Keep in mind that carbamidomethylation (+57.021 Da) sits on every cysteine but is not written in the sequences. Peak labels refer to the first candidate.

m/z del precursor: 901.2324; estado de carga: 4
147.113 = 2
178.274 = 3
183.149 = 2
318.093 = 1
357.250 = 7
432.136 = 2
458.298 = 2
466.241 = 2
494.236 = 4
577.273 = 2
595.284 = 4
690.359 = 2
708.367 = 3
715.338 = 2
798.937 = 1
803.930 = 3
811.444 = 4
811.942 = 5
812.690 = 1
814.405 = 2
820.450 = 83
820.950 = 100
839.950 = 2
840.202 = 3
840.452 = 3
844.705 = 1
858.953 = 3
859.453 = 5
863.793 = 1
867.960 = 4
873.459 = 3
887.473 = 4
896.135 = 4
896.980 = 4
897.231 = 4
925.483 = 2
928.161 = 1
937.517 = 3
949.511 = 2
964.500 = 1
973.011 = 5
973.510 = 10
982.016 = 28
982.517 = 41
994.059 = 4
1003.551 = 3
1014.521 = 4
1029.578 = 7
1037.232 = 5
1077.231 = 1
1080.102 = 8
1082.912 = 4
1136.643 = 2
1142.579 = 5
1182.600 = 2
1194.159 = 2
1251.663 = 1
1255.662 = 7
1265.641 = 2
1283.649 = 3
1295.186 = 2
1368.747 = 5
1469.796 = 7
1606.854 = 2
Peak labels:
  820.950 y15++ iso1
  820.450 y15++
  982.517 b17++ iso1
  982.016 b17++
  973.510 y9
  357.250 y3
  973.011 b17-H2O++
  811.942 y15-NH3++
  859.453 b15-NH3++
  897.231 p-NH3++++ iso1
  867.960 b15++
  896.980 p-NH3++++
  811.444 y7-H2O
  595.284 b5
  494.236 b4
  858.953 b15-H2O++
  708.367 b6
  466.241 a4
  690.359 b6-H2O
  147.113 y1
  458.298 y4
  577.273 b5-H2O
  949.511 b8
Rank 1: IDQHTLLQSIVNRTDLDPRVLSNSGWGQTPIK
Confidence: 90%
Formula: C157H257N47O50; Explained intensity: 72%; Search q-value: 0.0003; Measured neutral mass: 3600.900 Da; Order not shown by the fragments: I1-H4, L7-Q8, S9-D15, L16-D17, P18-N23, S24-Q28, P30-I31

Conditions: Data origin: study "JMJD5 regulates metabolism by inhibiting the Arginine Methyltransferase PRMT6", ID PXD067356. Species in the dataset: Homo sapiens and Mus musculus. Conditions of this sample: genotype: JMJD5 wild type. The protease used was trypsin. Acquisition details: instrument Orbitrap Fusion Lumos, fragmentation HCD.